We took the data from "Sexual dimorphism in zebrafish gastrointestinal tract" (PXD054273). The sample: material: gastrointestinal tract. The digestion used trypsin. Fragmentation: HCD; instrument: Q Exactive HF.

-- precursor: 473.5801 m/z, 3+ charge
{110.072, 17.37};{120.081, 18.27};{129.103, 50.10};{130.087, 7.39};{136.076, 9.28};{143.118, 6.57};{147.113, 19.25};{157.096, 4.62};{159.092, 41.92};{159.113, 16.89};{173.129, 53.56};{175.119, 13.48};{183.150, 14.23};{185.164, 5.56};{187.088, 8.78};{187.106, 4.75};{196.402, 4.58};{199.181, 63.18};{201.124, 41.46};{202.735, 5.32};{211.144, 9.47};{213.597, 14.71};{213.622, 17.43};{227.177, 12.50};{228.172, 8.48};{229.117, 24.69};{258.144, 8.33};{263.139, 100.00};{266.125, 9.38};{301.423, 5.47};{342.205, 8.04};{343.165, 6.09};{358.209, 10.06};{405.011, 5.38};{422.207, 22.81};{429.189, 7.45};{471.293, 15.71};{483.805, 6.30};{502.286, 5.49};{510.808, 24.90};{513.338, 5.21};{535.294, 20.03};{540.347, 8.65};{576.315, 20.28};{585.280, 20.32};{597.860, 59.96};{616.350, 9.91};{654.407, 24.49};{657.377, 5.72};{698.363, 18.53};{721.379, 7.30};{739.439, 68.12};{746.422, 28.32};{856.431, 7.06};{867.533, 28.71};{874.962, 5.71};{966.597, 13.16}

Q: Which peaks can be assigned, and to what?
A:
147.113,y1
422.207,y4
535.294,y5
721.379,y6
266.125,b2
429.189,b3
585.280,b5
698.363,b6
129.103,y1-H2O
130.087,y1-NH3
201.124,y2-NH3
358.209,y4-CH4SO
471.293,y5-CH4SO
657.377,y6-CH4SO
110.072,imm H
136.076,imm Y
159.092,imm W

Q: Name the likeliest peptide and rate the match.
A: HQYVGLWLGM(ox)AK, probability 99%